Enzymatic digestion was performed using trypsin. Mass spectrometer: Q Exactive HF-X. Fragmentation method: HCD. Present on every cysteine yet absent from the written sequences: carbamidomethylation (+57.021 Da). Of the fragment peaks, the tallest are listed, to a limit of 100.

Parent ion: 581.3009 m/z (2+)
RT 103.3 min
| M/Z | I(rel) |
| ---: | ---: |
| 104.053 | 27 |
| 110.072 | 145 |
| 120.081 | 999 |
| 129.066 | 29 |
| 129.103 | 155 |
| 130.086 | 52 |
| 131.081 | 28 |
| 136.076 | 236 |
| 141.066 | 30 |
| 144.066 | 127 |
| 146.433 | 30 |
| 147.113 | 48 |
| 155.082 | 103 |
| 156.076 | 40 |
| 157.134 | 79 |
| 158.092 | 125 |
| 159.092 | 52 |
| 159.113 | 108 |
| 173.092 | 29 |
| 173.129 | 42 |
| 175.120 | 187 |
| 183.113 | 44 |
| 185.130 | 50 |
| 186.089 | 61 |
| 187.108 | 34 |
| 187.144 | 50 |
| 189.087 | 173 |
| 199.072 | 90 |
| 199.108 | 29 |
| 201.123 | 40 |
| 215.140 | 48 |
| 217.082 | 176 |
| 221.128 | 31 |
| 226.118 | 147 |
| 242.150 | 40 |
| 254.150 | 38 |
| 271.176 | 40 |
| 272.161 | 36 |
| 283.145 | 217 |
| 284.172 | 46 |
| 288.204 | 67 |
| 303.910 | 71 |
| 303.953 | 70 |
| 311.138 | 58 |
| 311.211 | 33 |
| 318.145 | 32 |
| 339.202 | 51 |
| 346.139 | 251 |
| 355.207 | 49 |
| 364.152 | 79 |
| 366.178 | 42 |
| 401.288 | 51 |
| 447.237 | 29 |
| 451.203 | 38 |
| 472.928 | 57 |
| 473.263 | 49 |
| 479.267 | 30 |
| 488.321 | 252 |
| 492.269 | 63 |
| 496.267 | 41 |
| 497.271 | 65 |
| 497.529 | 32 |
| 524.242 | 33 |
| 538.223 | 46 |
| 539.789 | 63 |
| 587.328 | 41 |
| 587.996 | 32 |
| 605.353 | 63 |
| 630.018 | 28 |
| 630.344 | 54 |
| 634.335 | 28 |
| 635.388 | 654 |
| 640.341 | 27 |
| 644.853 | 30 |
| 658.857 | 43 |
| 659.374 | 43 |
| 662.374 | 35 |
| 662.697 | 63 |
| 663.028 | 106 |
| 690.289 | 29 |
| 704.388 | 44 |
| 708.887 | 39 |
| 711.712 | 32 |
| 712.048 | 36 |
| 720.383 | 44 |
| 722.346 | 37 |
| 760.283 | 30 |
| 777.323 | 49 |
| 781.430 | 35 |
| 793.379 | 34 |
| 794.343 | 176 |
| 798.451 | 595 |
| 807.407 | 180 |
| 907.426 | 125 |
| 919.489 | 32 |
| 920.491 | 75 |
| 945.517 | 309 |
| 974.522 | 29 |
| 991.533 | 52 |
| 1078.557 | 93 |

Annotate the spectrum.
immonium F	120.081
immonium Y	136.076
y1-NH3	158.092
int. SI-CO	173.129
y1	175.120
int. SI-H2O	183.113
a2	189.087
b2-H2O	199.072
int. SI	201.123
b2	217.082
y2-NH3	271.176
int. FY-CO	283.145
y2	288.204
int. FY	311.138
b3-H2O	346.139
b3	364.152
y3	401.288
y7^2	473.263
y4	488.321
y5	635.388
y6-NH3	781.430
y6	798.451
y7	945.517

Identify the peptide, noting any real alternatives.
DTFYFSILR, probability 99%

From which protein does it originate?
Galactose-3-O-sulfotransferase 2 (Gal3st2, Q6XQH0), residues 130 to 138; number of other genes with the same peptide: 3.

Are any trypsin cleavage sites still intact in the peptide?
No.

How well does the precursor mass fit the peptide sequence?
The m/z calculates to 581.3006, so the error is +0.5 ppm.

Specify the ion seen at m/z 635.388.
m/z 635.388 = y5; the last 5 residues (FSILR), charge 1+.